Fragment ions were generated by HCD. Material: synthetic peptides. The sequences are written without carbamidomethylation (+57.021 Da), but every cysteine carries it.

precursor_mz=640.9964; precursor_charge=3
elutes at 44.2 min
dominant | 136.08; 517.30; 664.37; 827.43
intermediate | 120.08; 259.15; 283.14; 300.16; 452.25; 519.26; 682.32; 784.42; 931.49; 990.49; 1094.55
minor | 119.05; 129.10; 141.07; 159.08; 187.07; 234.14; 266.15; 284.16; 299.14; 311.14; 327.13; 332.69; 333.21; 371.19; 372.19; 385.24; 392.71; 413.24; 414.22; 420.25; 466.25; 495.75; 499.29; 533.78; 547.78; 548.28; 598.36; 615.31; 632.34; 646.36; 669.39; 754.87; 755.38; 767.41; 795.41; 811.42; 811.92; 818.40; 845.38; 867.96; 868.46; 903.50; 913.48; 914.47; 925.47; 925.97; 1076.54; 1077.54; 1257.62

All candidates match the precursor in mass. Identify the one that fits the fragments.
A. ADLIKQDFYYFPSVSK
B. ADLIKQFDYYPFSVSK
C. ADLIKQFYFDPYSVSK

ADLIKQDFYYFPSVSK, listed as A. Matched b and y ions stand at 26 for A, 23 for B and 11 for C.

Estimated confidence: 0.99
Explained peaks:
234.14	y2+
333.21	y3+
420.25	y4+
517.30	y5+
259.15	y5++
664.37	y6+
332.69	y6++
827.43	y7+
414.22	y7++
990.49	y8+
495.75	y8++
754.87	y12++
811.42	y13++
867.96	y14++
925.47	y15++
187.07	b2+
300.16	b3+
413.24	b4+
669.39	b6+
784.42	b7+
392.71	b7++
931.49	b8+
466.25	b8++
1094.55	b9+
547.78	b9++
1257.62	b10+
129.10	y1-H2O+
499.29	y5-H2O+
646.36	y6-H2O+
682.32	y11-NH3++
913.48	b8-H2O+
914.47	b8-NH3+
1076.54	b9-H2O+
159.08	a2+
385.24	a4+
903.50	a8+
266.15	int(PSV-H2O)
283.14	int(FY-CO)
284.16	int(PSV)
299.14	int(YY-CO)
311.14	int(FY)
327.13	int(YY)
371.19	int(PSVS)
372.19	int(KQD)
519.26	int(KQDF)
120.08	imm. F
136.08	imm. Y
548.28	b9++ M+1
755.38	y12++ M+1
811.92	y13++ M+1
868.46	y14++ M+1
925.97	y15++ M+1
1077.54	b9-H2O+ M+1